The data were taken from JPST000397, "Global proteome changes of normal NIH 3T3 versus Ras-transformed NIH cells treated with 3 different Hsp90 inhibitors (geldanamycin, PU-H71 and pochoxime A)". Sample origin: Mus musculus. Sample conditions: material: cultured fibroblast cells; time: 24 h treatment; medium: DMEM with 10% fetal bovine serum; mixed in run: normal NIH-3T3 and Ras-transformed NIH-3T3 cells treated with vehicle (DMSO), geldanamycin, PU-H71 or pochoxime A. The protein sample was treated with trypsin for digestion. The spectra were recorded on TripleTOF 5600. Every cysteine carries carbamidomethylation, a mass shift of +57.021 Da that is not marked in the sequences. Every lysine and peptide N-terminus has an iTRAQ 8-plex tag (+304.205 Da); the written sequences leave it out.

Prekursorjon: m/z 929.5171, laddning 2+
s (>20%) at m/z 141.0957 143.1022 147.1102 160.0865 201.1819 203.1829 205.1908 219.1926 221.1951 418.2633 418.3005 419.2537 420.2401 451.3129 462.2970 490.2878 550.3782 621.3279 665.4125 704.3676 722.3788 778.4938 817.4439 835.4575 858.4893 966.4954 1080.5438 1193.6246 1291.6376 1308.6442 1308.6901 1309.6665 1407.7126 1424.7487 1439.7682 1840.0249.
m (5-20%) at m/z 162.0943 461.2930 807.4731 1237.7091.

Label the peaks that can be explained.
451.31 (y1), 550.38 (y2), 665.41 (y3), 778.49 (y4), 1237.71 (y8), 1439.77 (y10), 419.25 (b1), 490.29 (b2), 621.33 (b3), 722.38 (b4), 835.46 (b5), 966.50 (b6), 1080.54 (b7), 1193.62 (b8), 1308.64 (b9), 1407.71 (b10), 704.37 (b4-H2O), 817.44 (b5-H2O), 1291.64 (b9-NH3), 462.30 (a2)

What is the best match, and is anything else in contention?
NAMTLMNLDVK
Assignment confidence: 0.99

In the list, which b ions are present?
b1, b2, b3, b4, b5, b6, b7, b8, b9 and b10.

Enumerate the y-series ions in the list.
y1, y2, y3, y4, y8 and y10.

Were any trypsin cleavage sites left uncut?
Count: 0.

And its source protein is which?
Protein mono-ADP-ribosyltransferase PARP3 (Parp3, Q3ULW8), residues 203 to 213.